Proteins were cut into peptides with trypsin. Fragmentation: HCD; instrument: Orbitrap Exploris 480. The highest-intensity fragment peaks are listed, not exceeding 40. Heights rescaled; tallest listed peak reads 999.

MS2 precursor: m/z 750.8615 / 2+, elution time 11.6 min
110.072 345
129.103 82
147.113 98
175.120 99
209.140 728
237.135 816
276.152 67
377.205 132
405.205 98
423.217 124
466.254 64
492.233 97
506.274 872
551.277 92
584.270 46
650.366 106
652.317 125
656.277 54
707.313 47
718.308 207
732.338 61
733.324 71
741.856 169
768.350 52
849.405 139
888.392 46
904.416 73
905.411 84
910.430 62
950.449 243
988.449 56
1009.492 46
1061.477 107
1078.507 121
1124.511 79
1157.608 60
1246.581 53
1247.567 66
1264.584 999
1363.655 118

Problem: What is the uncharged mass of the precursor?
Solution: Subtract 1.00728 from the m/z and multiply the result by 2: 1499.708 Da.

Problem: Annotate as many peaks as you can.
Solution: y1 +K 147.113; y3 +TE 377.205; y4 +D 492.233; y8 849.405; y9 +T 950.449; y10 +Q 1078.507; y11 +W 1264.584; y12 +V 1363.655; b2 +HV 237.135; b3 +W 423.217; b4 +Q 551.277; b5 +T 652.317; b8 +GSN 910.430; b9 +V 1009.492; b10 +D 1124.511; y1-18 129.103; y10-17 1061.477; y11-18 1246.581; y11-17 1247.567; b3-18 405.205; a2 209.140; prec-18^2+ 741.856; imm H 110.072

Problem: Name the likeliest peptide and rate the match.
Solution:
1. HVWQTGSNVDTEK, probability 99%